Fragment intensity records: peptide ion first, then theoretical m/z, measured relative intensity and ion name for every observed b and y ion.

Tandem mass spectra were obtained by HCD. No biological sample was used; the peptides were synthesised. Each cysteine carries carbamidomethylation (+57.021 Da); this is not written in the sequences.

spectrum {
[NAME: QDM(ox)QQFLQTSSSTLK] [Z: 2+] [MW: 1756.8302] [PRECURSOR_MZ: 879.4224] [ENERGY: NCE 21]
mass/charge  intensity  label
147.1128  13  y1
244.0928  5  b2
260.1969  10  y2
361.2445  13  y3
391.1282  21  b3
448.2766  16  y4
519.1868  25  b4
535.3086  23  y5
620.3326  1  y11++
622.3406  44  y6
647.2454  20  b5
684.3619  7  y12++
723.3883  87  y7
757.8796  37  y13++
794.3138  21  b6
815.3931  10  y14++
851.4469  100  y8
907.3978  25  b7
964.5309  83  y9
1035.4564  19  b8
1111.5994  81  y10
1136.5040  9  b9
1223.5361  4  b10
1239.6580  32  y11
1310.5681  2  b11
1367.7166  15  y12
1397.6002  1  b12
1498.6478  1  b13
1514.7520  4  y13
1611.7319  3  b14
}

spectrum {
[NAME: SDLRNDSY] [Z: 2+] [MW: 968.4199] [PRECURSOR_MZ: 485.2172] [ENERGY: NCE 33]
mass/charge  intensity  label
182.0812  100  y1
203.0663  20  b2
269.1132  13  y2
293.6508  3  b5++
351.1643  4  b6++
472.2514  13  b4
586.2944  30  b5
654.2842  27  y5
701.3213  91  b6
767.3682  34  y6
788.3533  57  b7
}

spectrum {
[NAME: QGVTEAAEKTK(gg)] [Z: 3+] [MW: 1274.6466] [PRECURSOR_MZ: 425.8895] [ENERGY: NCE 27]
mass/charge  intensity  label
186.0873  19  b2
245.6528  3  y3++
261.1557  19  y1
285.1557  33  b3
310.1741  4  y4++
345.6927  23  y5++
362.2034  38  y2
381.2112  19  y6++
386.2034  18  b4
445.7325  4  y7++
490.2984  58  y3
496.2564  29  y8++
508.2564  9  b10++
515.2460  51  b5
545.7906  6  y9++
586.2831  36  b6
619.3409  100  y4
657.3203  4  b7
690.3781  91  y5
761.4152  86  y6
786.3629  2  b8
890.4578  9  y7
}

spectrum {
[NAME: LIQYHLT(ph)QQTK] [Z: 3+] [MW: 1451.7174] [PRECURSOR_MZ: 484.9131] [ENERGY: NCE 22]
mass/charge  intensity  label
147.1128  4  y1
227.1754  22  b2
248.1605  3  y2
355.2340  4  b3
468.2209  6  y7++
504.2776  2  y4
549.7526  20  y8++
613.7819  100  y9++
670.3239  55  y10++
685.2916  2  y5
798.3757  3  y6
935.4346  3  y7
}

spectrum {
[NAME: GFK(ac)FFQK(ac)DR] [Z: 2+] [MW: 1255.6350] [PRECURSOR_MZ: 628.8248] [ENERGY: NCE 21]
mass/charge  intensity  label
175.1190  6  y1
205.0972  6  b2
290.1459  14  y2
375.2027  94  b3
460.2514  21  y3
522.2711  23  b4
526.7798  88  y7++
588.3100  31  y4
600.3140  6  y8++
669.3395  13  b5
735.3784  56  y5
797.3981  7  b6
882.4468  100  y6
967.5036  7  b7
1052.5524  12  y7
1082.5305  4  b8
}

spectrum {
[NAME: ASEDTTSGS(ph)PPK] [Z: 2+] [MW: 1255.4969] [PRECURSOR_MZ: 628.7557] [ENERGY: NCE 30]
mass/charge  intensity  label
159.0764  42  b2
244.1656  9  y2
288.1190  11  b3
341.2183  100  y3
403.1460  27  b4
504.1936  29  b5
565.2382  40  y5
652.2702  84  y6
753.3179  80  y7
854.3655  78  y8
969.3925  74  y9
1098.4351  23  y10
}

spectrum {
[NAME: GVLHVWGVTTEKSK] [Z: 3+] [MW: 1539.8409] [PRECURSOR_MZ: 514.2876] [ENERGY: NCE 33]
mass/charge  intensity  label
147.1128  35  y1
157.0972  14  b2
234.1448  16  y2
270.1812  3  b3
296.6687  11  y5++
347.1925  32  y6++
362.2398  19  y3
375.2083  5  b7++
396.7267  3  y7++
407.2401  21  b4
424.7425  2  b8++
425.2375  3  y8++
475.2664  5  b9++
491.2824  30  y4
506.3085  30  b5
518.2771  5  y9++
567.8113  3  y10++
592.3301  59  y5
636.3408  19  y11++
692.3879  14  b6
692.8828  10  y12++
693.3777  100  y6
749.4093  94  b7
792.4462  6  y7
848.4777  22  b8
849.4677  24  y8
1035.5470  11  y9
1134.6154  6  y10
}

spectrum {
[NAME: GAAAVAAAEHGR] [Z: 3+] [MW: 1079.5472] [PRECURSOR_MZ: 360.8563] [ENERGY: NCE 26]
mass/charge  intensity  label
129.0659  42  b2
175.1190  6  y1
185.1033  6  y3++
200.1030  30  b3
232.1404  11  y2
249.6246  3  y4++
271.1401  9  b4
285.1432  23  y5++
320.6617  43  y6++
356.1803  82  y7++
369.1993  36  y3
370.2085  6  b5
405.7145  38  y8++
441.2330  16  y9++
476.7516  8  y10++
498.2419  31  y4
569.2791  62  y5
640.3162  76  y6
711.3533  100  y7
712.3624  32  b9
810.4217  10  y8
}

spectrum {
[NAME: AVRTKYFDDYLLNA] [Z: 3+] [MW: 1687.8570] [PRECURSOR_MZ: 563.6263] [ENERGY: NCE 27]
mass/charge  intensity  label
171.1128  4  b2
204.0979  28  y2
317.1819  3  y3
327.2139  6  b3
428.2616  3  b4
491.2613  7  b8++
548.7747  15  b9++
556.3566  4  b5
630.3064  53  b10++
631.3086  6  y10++
686.8484  100  b11++
719.4199  6  b6
743.3904  18  b12++
800.4119  6  b13++
981.5153  5  b8
1096.5422  3  b9
1259.6055  2  b10
1372.6896  1  b11
}

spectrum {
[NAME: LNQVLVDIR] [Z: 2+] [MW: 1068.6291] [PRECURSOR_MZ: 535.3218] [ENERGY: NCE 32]
mass/charge  intensity  label
175.1190  8  y1
228.1343  28  b2
288.2030  100  y2
308.1949  2  y5++
356.1928  28  b3
403.2299  18  y3
455.2613  7  b4
502.2984  24  y4
615.3824  78  y5
714.4509  43  y6
842.5094  29  y7
956.5524  6  y8
}

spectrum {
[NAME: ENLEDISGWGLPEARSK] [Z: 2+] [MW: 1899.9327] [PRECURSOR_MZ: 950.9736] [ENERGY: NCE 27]
mass/charge  intensity  label
147.1128  3  y1
234.1448  1  y2
244.0928  20  b2
357.1768  12  b3
390.2459  5  y3
461.2831  17  y4
486.2195  5  b4
590.3256  2  y5
601.2464  20  b5
650.8541  10  y12++
687.3784  100  y6
708.3675  9  y13++
714.3304  9  b6
772.8888  11  y14++
800.4625  10  y7
801.3625  5  b7
829.4308  17  y15++
857.4839  52  y8
886.4523  13  y16++
1043.5632  21  y9
1044.4633  5  b9
1100.5847  37  y10
1187.6167  71  y11
1214.5688  6  b11
1300.7008  22  y12
1415.7278  22  y13
1544.7704  10  y14
1657.8544  2  y15
}

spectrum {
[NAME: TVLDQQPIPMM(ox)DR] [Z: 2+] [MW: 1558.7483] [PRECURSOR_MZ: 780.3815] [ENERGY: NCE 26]
mass/charge  intensity  label
175.1190  5  y1
201.1234  35  b2
290.1459  3  y2
314.2074  10  b3
429.2344  7  b4
438.2093  3  y7++
557.2930  3  b5
568.2218  2  y4
623.7814  2  y10++
665.2745  90  y5
680.3234  7  y11++
685.3515  5  b6
778.3586  3  y6
782.4043  2  b7
875.4114  100  y7
895.4883  6  b8
1246.5554  5  y10
1359.6395  3  y11
}

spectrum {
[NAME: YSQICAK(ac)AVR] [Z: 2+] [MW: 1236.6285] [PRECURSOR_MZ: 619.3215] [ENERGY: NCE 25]
mass/charge  intensity  label
175.1190  13  y1
251.1026  9  b2
274.1874  7  y2
345.2245  16  y3
373.7025  5  y6++
379.1612  25  b3
430.2446  2  y7++
492.2453  14  b4
494.2738  24  y8++
515.3300  14  y4
537.7899  13  y9++
586.3671  25  y5
652.2759  3  b5
723.3130  3  b6
746.3978  100  y6
859.4818  60  y7
893.4186  3  b7
964.4557  3  b8
987.5404  15  y8
1063.5240  3  b9
1074.5724  9  y9
}